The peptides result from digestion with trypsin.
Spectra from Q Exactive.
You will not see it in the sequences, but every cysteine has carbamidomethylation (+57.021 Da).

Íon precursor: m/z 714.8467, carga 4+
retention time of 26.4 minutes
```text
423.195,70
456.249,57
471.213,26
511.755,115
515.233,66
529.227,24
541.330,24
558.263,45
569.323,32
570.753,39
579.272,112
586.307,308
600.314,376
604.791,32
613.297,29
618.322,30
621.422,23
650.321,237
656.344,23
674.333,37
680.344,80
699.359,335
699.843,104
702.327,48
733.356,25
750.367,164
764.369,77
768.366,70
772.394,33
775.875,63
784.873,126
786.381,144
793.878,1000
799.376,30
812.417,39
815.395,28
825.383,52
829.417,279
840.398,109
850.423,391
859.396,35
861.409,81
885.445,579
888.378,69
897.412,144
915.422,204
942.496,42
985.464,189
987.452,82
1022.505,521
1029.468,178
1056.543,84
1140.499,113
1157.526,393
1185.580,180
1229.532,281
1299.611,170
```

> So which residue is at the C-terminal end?
That is arginine (R).

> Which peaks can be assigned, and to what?
b4 = 423.195 | y9^2 = 511.755 | b9^2 = 515.233 | b10-NH3^2 = 570.753 | b10^2 = 579.272 | y5 = 600.314 | y12^2 = 699.843 | y13^2 = 750.367 | b7-H2O = 768.366 | y14-H2O^2 = 784.873 | b7 = 786.381 | y14^2 = 793.878 | y15^2 = 850.423 | y8 = 885.445 | b8-H2O = 897.412 | b8 = 915.422 | y9 = 1022.505 | b9 = 1029.468 | b10-NH3 = 1140.499 | b10 = 1157.526 | y11 = 1299.611

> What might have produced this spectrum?
AVDHYLSENQISTVNYHGEVPAEQR
Confidence: 99%
Competing matches: nothing close

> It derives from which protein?
DEAD-box ATP-dependent RNA helicase 39 (RH39, Q56X76), residues 385 to 409.